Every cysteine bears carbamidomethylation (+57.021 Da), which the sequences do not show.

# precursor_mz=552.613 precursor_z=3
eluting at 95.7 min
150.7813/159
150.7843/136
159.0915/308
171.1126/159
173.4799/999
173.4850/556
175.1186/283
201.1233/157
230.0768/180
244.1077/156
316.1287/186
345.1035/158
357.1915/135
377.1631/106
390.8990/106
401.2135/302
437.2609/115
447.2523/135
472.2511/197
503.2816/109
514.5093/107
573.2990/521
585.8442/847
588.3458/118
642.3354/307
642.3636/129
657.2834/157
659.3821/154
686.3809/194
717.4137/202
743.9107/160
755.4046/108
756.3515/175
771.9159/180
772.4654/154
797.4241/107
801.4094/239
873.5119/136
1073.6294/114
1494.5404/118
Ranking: {"NDDLQAVVDLTAPER": 0.99}
Modifications: none | Chemical formula: C69H114N20O27 | Monoisotopic mass: 1654.8162 Da | Precursor neutral mass: 1654.817 Da | Stretches of unproven order: N1-D2, L4-A6, P13-E14
Matched peaks: 175.1186 -> y1; 401.2135 -> y3; 472.2511 -> y4; 573.2990 -> y5; 686.3809 -> y6; 801.4094 -> y7; 230.0768 -> b2; 345.1035 -> b3; 657.2834 -> b6; 756.3515 -> b7
Probable co-eluting peptide: LGWEPTVTLADGLKR (3+), giving 171.1126 -> b2; 357.1915 -> b3; 588.3458 -> y5; 659.3821 -> y6; 772.4654 -> y7; 873.5119 -> y8; 1073.6294 -> y10

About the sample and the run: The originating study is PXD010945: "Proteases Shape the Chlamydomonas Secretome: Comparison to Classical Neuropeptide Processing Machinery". Species of origin: Chlamydomonas reinhardtii. The protein sample was treated with trypsin for digestion. Spectra from Orbitrap Fusion, fragmentation method HCD.